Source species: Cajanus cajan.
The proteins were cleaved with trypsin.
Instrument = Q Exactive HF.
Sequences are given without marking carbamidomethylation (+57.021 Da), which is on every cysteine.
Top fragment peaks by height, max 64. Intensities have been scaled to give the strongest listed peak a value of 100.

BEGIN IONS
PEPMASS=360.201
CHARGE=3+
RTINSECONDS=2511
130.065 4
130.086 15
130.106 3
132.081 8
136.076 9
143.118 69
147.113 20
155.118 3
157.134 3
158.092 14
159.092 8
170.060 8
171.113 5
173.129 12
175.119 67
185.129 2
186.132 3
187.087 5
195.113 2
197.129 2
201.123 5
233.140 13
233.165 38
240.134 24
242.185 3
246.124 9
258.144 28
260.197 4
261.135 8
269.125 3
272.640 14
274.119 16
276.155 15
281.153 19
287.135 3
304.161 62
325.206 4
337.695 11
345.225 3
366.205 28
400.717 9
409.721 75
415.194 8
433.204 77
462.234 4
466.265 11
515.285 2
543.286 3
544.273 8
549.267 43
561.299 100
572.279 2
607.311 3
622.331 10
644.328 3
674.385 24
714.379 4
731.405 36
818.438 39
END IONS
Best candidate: FLSGLKEER
Match confidence: 99%
PTMs: none
Molecular formula: C48H79N13O15
Matched intensity: 77%
Cleavages seen: 8 of 8
Source protein: phosphogluconate dehydrogenase (NADP(+)-dependent, decarboxylating) (KK1_020724, A0A151UAY8)
Residues: 106-114
Taxon: Cajanus cajan
Fragment ions: int. GL-CO 143.118, y1-NH3 158.092, int. GL 171.113, int. LS-CO 173.129, y1 175.119, int. LS 201.123, a2 233.165, int. KE-H2O 240.134, int. LK 242.185, int. KE 258.144, y4-NH3++ 272.640, y4++ 281.153, y2-NH3 287.135, y2 304.161, y5++ 337.695, y6++ 366.205, y7-H2O++ 400.717, y7++ 409.721, y3-H2O 415.194, y3 433.204, y8++ 466.265, y4-H2O 543.286, y4-NH3 544.273, y4 561.299, y5 674.385, y6-NH3 714.379, y6 731.405, y7 818.438